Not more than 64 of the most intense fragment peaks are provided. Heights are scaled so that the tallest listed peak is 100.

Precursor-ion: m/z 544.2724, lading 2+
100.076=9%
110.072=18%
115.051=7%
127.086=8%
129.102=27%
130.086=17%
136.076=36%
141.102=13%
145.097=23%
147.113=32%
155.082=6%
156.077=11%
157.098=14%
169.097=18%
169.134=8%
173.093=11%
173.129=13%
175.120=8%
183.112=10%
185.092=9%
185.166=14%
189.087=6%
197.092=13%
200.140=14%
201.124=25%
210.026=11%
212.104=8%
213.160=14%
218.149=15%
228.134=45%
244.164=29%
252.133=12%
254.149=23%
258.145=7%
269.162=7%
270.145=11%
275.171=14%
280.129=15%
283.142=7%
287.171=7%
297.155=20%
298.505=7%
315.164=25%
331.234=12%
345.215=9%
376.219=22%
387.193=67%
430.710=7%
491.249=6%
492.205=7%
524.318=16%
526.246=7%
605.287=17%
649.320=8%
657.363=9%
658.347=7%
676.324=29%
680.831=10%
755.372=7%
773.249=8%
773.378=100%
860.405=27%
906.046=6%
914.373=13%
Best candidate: GGLSPANDTGAK
Confidence: 99%
Close rivals: none
Modifications: none
Source protein: Glycylpeptide N-tetradecanoyltransferase 1 (NMT1, P30419)
Protein positions: 44-55
Organism: Homo sapiens
Measured neutral mass: 1086.530 Da
Peaks accounted for:
ion	m/z
y8	773.38
y8^2+	387.19
b3	228.13
y1	147.11
y7	676.32
y9	860.41
y1-18	129.10
b4	315.16
y2-17	201.12
y4	376.22
b4-18	297.16
PA internal	169.10
y6	605.29
y1-17	130.09
y2	218.15
y3	275.17
SP-28 internal	157.10
a3	200.14
PA-28 internal	141.10
SP internal	185.09
y3-17	258.15
PAN internal	283.14
b2	115.05
y9^2+	430.71
a4	287.17
y8-18	755.37
y5	491.25

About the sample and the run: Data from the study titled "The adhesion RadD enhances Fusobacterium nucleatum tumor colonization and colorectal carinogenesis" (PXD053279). The sample was obtained from Homo sapiens. Sample conditions: strain: HCT116 (prey membrane proteins); material: streptavidin pull-down eluate; genotype: radD deletion F. nucleatum bait; treatment: bait: biotinylated F. nucleatum membrane proteins. The protease here was trypsin. Fragmentation: HCD; instrument: Q Exactive HF.